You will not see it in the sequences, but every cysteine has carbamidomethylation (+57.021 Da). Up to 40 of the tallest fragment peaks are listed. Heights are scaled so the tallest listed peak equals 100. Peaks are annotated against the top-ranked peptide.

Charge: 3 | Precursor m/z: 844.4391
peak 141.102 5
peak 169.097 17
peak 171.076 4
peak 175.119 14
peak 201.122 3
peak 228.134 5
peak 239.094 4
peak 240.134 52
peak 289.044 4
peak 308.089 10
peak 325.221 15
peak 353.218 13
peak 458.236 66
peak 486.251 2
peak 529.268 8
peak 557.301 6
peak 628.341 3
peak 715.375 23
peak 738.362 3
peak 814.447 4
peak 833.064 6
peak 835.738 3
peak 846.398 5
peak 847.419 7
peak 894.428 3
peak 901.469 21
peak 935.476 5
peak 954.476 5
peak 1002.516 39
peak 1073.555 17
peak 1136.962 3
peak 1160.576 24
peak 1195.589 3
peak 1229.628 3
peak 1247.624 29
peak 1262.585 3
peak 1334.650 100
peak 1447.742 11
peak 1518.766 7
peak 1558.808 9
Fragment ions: 175.119 y1, 458.236 y4, 557.301 y5, 628.341 y6, 715.375 y7, 814.447 y8, 901.469 y9, 1002.516 y10, 1073.555 y11, 1160.576 y12, 1247.624 y13, 1334.650 y14, 1229.628 y13-H2O, 141.102 int PA-CO, 169.097 int PA
Best candidate: LRLVAP[Oxidation]DVEGMSSSATSVSAVPADR (50%); LRLVAPDVEGM[Oxidation]SSSATSVSAVPADR (40%)
The site of the modification is ambiguous.
Source protein: Isoform 2 of Zinc finger protein 185 (ZNF185, O15231-2); Species: Homo sapiens

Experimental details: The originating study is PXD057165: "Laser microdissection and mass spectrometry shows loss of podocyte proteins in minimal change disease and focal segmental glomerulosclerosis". In terms of species, the sample is from Homo sapiens. Recorded for this sample: material: kidney glomeruli (laser-microdissected, FFPE biopsy); clinical group: primary focal segmental glomerulosclerosis. Proteins were digested with trypsin. Instrument of acquisition: Q Exactive.